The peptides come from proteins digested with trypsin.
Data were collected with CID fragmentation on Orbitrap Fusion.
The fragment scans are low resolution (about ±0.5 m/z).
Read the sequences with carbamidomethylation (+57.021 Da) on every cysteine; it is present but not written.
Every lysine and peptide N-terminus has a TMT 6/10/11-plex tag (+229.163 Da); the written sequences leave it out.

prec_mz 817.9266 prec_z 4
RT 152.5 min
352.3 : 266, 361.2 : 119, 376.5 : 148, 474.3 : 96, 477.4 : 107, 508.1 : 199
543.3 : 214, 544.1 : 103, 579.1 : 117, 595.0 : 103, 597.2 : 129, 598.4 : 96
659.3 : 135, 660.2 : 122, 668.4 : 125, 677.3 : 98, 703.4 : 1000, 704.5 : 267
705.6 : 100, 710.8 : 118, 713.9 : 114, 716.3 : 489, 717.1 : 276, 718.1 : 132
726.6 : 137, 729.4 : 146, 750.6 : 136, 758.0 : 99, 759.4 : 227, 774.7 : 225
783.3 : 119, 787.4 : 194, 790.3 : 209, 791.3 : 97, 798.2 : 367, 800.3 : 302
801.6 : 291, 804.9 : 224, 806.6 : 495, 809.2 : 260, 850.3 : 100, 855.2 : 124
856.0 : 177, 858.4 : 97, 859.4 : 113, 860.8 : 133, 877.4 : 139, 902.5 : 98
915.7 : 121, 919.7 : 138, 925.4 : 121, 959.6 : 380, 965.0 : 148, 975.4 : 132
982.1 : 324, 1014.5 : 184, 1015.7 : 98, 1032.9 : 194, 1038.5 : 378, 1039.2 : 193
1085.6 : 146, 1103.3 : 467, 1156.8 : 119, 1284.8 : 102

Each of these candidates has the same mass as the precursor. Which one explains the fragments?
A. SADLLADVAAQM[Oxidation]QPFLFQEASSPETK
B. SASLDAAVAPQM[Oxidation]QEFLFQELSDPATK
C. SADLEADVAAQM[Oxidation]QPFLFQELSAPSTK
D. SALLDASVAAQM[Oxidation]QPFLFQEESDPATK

A
The matched b and y ions number 18 for A, 6 for B, 4 for C and 4 for D.

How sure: 99%
Peak annotations: 703.4 [y4]; 716.3 [b12^2]; 800.3 [b6]; 704.5 [y4 M+1]; 352.3 [y4^2]; 790.3 [y5]; 1014.5 [b8]; 1085.6 [b9]; 729.4 [b5]; 877.4 [y6]; 919.7 [y14^2]; 859.4 [y6-18]; 477.4 [y2]; 1284.8 [b11]; 902.5 [b15^2]; 1015.7 [b8 M+1]; 791.3 [y5 M+1]